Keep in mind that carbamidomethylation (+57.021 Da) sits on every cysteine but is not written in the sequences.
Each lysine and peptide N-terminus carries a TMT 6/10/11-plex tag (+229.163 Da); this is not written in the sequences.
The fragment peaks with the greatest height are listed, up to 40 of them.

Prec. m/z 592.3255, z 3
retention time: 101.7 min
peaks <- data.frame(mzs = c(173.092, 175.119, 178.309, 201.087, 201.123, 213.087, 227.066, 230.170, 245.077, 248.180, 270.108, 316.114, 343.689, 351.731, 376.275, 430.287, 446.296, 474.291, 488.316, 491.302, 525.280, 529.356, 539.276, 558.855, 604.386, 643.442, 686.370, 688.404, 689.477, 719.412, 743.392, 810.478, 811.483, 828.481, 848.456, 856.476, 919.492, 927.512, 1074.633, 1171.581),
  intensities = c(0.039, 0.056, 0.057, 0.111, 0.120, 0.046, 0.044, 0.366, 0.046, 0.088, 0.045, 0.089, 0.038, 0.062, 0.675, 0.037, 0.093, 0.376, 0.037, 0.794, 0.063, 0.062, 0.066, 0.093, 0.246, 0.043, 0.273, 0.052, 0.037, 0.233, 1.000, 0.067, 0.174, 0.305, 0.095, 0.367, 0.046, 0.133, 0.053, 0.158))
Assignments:
y1 376.275
y2 491.302
y3 604.386
y4 719.412
y5 848.456
y6 919.492
b2 474.291
b4 686.370
b5 743.392
b6 856.476
b7 927.512
b9 1171.581
a2 446.296
a6 828.481
internal AE-28 173.092
internal AE 201.087
internal PD 213.087
internal ED-18 227.066
internal ED 245.077
internal PDG 270.108
internal AED 316.114
whole tag 230.170
Proposed sequence: PFPDGLAEDIDK, confident
Formula: C75[13C]8H129N15[15N]2O25
Monoisotopic mass: 1773.9555 Da
Precursor mass error: -0.4 ppm
Measured neutral mass: 1773.955 Da
Order taken from the database: P1-F2, P3-D4

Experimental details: The material is from Mus musculus. The sample: material: jejunal tissue. Protein cleavage by trypsin. Instrument: Orbitrap Fusion Lumos (fragmentation by HCD).